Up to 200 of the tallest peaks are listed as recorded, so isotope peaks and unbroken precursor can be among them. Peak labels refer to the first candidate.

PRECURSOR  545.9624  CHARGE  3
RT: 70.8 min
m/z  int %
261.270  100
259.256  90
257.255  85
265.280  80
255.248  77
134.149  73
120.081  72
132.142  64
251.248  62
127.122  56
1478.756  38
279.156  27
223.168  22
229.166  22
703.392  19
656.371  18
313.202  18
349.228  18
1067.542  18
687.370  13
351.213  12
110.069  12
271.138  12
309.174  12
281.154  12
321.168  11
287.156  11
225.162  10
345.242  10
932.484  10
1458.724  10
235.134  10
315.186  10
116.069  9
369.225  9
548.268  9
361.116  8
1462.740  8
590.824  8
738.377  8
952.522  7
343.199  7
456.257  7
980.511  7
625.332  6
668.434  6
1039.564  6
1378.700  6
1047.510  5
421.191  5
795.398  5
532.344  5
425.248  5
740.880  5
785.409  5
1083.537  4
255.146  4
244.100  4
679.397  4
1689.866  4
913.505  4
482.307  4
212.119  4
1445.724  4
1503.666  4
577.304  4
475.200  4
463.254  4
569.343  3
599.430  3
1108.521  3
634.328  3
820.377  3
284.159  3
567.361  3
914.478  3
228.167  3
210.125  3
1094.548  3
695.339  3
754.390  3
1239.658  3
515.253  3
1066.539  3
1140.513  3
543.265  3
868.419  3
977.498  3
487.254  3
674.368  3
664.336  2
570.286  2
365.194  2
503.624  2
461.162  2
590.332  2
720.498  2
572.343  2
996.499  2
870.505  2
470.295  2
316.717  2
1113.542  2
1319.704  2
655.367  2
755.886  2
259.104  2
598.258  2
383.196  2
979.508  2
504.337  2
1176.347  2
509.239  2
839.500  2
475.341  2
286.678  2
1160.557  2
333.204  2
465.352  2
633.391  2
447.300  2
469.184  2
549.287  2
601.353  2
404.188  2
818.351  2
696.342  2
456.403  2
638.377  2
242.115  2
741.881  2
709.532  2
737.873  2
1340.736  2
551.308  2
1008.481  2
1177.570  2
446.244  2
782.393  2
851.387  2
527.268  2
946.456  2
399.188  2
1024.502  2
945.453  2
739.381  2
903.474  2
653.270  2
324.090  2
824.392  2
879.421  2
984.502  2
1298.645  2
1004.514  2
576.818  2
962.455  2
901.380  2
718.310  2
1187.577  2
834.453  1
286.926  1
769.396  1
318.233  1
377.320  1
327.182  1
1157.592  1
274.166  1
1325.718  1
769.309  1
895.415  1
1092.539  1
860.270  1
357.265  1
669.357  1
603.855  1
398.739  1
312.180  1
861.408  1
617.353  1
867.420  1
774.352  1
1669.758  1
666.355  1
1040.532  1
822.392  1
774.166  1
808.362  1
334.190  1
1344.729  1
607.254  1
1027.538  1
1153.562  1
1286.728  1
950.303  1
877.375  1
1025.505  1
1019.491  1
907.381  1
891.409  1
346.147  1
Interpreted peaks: 134.149 (reporter ion), 120.081 (F immonium), 132.142 (reporter ion), 127.122 (reporter ion), 656.371 (y6), 1067.542 (b6), 687.370 (b3-17), 351.213 (y3-18), 932.484 (y8), 369.225 (y3), 590.824 (b7^2), 952.522 (a5), 456.257 (y4), 980.511 (b5), 625.332 (b8-18^2), 1047.510 (y9), 785.409 (y7), 255.146 (y2-17), 569.343 (y5), 634.328 (b8^2), 914.478 (y8-18), 515.253 (y9-18^2), 572.343 (b2-17), 286.678 (b2-17^2), 834.453 (b4-17)
Best match: (+304.21)-RQDFESLSPPR
Match confidence: highly likely
Modifications: a TMTpro tag on the N-terminus
Error: -2.9 ppm
Explained intensity: 26%
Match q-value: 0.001
Measured neutral mass: 1634.865 Da
Peptide ends: one end was not made by the enzyme

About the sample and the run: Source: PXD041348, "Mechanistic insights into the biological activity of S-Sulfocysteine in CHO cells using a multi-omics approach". The sample comes from Cricetulus griseus. Conditions of this sample: run type: fraction series; strain: CHO-K1 GS; material: cells; extract: tryptic peptides, high pH reversed-phase fraction; fraction: fraction 2. The proteins were cleaved with trypsin. Acquisition instrument: timsTOF Pro.